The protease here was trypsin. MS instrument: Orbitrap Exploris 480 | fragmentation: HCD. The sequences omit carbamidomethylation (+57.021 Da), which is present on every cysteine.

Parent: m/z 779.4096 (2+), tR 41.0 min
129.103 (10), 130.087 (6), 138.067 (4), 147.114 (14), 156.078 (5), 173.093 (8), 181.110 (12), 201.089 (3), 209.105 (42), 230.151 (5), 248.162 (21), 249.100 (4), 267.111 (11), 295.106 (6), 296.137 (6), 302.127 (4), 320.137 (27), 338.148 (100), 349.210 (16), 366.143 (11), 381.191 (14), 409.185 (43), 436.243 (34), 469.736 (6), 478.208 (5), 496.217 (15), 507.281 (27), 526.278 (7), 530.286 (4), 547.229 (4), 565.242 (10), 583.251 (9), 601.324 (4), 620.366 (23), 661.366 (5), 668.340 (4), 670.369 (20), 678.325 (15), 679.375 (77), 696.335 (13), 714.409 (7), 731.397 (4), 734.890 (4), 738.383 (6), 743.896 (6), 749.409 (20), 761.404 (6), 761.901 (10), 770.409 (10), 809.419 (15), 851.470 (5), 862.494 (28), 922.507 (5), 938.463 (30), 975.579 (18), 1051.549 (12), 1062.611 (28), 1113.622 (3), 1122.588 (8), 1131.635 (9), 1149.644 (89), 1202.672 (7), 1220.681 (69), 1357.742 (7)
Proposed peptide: AEHASSLLELASTTK [99%]
Modified residues: none; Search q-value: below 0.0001; Neutral mass: 1556.805 Da; Stretches of unproven order: none
Identified fragments: {"129.103": "y1-H2O", "130.087": "y1-NH3", "147.114": "y1", "173.093": "a2", "181.110": "internal HA-CO", "201.089": "b2", "209.105": "internal HA", "230.151": "y2-H2O", "248.162": "y2", "249.100": "internal EH-H2O", "267.111": "internal EH", "296.137": "internal HAS", "320.137": "b3-H2O", "338.148": "b3", "349.210": "y3", "381.191": "a4", "409.185": "b4", "436.243": "y4", "469.736": "b9^2+", "478.208": "b5-H2O", "496.217": "b5", "507.281": "y5", "526.278": "b10^2+", "565.242": "b6-H2O", "583.251": "b6", "620.366": "y6", "668.340": "a7", "670.369": "y13-H2O^2+", "678.325": "b7-H2O", "679.375": "y13^2+", "696.335": "b7", "731.397": "y7-H2O", "734.890": "y14-H2O^2+", "743.896": "y14^2+", "749.409": "y7", "770.409": "parent-H2O^2+", "809.419": "b8", "862.494": "y8", "938.463": "b9", "975.579": "y9", "1051.549": "b10", "1062.611": "y10", "1122.588": "b11", "1131.635": "y11-H2O", "1149.644": "y11", "1202.672": "y12-H2O", "1220.681": "y12", "1357.742": "y13"}